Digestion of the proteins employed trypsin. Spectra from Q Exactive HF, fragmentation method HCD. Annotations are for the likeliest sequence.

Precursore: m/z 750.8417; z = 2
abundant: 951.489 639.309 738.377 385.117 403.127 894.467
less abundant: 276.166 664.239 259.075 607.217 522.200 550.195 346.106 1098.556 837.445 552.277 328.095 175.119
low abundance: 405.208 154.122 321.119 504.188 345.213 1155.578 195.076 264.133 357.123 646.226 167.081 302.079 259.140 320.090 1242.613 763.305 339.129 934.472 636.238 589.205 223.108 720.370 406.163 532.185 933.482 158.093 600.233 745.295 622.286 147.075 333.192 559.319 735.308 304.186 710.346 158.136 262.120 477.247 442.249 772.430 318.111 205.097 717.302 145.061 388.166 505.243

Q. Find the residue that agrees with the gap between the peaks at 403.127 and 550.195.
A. The separation is 147.068, consistent with phenylalanine (F) at residue mass 147.068.

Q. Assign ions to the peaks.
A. y9 951.489, y5 639.309, y6 738.377, b4-H2O 385.117, b4 403.127, y8 894.467, y2 276.166, b7 664.239, b2 259.075, b6 607.217, a5 522.200, b5 550.195, b3 346.106, y10 1098.556, y7 837.445, y4 552.277, b3-H2O 328.095, y1 175.119, y3 405.208, y11 1155.578, b2-CH4SO 195.076, b7-H2O 646.226, y2-NH3 259.140, y12 1242.613, b8 763.305, b4-CH4SO 339.129, b6-H2O 589.205, y6-H2O 720.370, b5-H2O 532.185, y9-H2O 933.482, y1-NH3 158.093, b8-H2O 745.295, y5-NH3 622.286, a8 735.308, internal GFG 262.120, a3 318.111, internal GF 205.097, internal SG 145.061

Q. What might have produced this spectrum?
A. [-17.0265]-QM[+15.9949]SGFGGVVSFETR
Probability correct: 99%

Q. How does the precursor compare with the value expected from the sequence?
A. The calculated m/z equals 750.8430; accordingly, the error equals -1.8 ppm.